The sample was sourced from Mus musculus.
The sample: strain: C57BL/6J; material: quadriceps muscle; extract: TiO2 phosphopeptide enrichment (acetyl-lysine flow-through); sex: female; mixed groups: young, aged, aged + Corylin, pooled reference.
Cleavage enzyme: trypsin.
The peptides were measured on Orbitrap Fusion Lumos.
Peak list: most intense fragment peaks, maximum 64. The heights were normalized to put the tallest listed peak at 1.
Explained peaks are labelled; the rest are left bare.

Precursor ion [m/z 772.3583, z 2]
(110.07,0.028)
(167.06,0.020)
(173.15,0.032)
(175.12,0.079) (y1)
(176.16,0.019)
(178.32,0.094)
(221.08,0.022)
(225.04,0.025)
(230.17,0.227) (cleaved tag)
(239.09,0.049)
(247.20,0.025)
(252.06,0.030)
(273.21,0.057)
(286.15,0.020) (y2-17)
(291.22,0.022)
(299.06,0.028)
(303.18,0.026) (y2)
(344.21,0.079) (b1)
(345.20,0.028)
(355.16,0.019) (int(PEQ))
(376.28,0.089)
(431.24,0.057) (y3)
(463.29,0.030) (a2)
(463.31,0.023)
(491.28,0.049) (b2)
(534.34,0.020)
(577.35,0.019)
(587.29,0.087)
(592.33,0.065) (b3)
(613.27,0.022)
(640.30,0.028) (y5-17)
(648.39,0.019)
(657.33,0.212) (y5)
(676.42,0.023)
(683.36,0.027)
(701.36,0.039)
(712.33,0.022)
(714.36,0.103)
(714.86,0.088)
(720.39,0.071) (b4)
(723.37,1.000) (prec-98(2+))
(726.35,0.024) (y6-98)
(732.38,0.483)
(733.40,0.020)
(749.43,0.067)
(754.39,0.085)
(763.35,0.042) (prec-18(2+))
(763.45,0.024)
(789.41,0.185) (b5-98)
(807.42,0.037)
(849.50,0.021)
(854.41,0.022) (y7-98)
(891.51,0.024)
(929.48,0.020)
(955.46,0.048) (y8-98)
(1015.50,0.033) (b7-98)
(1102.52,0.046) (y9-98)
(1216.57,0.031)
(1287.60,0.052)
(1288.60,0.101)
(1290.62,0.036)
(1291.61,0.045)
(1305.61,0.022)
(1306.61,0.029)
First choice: [TMT6plex]-NFTQS[Phospho]PEQQR [secure]
Formula: C59[13C]4H100N18[15N]O24P
Precursor mass error: -0.7 ppm
Cleavages seen: 8 of 9
From protein: General receptor for phosphoinositides 1-associated scaffold protein (Tamalin, Q9JJA9)
Position in protein: 89-98
Taxon: Mus musculus
Neutral mass: 1542.702 Da